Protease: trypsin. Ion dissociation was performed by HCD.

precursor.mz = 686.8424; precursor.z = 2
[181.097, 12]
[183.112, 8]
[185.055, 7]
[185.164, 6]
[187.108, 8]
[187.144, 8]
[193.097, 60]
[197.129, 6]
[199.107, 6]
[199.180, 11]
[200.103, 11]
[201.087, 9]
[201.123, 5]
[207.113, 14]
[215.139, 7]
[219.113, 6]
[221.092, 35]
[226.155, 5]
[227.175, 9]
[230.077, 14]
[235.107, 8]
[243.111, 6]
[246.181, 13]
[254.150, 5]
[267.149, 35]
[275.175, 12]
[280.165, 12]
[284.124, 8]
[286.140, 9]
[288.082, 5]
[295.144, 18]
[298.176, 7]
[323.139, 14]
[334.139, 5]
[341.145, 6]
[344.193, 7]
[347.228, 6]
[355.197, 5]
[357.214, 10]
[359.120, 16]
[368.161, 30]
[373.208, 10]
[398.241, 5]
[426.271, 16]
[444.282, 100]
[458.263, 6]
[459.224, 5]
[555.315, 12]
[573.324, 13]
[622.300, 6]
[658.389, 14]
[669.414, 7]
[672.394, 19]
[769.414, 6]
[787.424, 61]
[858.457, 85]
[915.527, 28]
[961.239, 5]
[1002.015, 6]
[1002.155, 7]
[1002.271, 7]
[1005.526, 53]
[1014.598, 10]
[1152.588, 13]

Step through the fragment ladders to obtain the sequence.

The neutral mass calculated from the precursor m/z 686.8424 and charge 2+ is 1371.670 Da.

The y series goes from the C-terminus, and its starting value is water plus a proton (19.018):
y2 246.181: +227.163 = perhaps K + V (order unknown)
y3 347.228: +101.047 = T
y4 444.282: +97.054 = P
y5 573.324: +129.042 = E
y6 672.394: +99.070 = V
y7 787.424: +115.030 = D
y8 858.457: +71.033 = A
y9 1005.526: +147.069 = F
y10 1152.588: +147.062 = F
Intact peptide (MH+) less the final y ion: 220.09 = perhaps G + Y (order unknown)

b-ion series, N-terminus onward, starting at 1.007 (a proton):
b2 221.092: +220.085 = perhaps G + Y (order unknown)
b3 368.161: +147.069 = F

Combined: <gap 220.085>FFADVEPT<gap 227.163>. These steps give only the mass of each gap.

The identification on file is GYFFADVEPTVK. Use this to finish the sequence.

Gap 220.085 -> GY (220.085)
Gap 227.163 -> VK (227.163)
Calculated mass 1371.671 Da; observed 1371.670 Da.

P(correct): 99%
Assignments: [(181.097, "internal PT-H2O"), (183.112, "internal TV-H2O"), (193.097, "a2"), (199.107, "internal PT"), (201.123, "internal TV"), (219.113, "internal FA"), (221.092, "b2"), (246.181, "y2"), (267.149, "internal FF-CO"), (280.165, "internal PTV-H2O"), (286.140, "internal ADV"), (295.144, "internal FF"), (298.176, "internal PTV"), (334.139, "internal FAD"), (347.228, "y3"), (368.161, "b3"), (426.271, "y4-H2O"), (444.282, "y4"), (555.315, "y5-H2O"), (573.324, "y5"), (672.394, "y6"), (769.414, "y7-H2O"), (787.424, "y7"), (858.457, "y8"), (1005.526, "y9"), (1152.588, "y10")]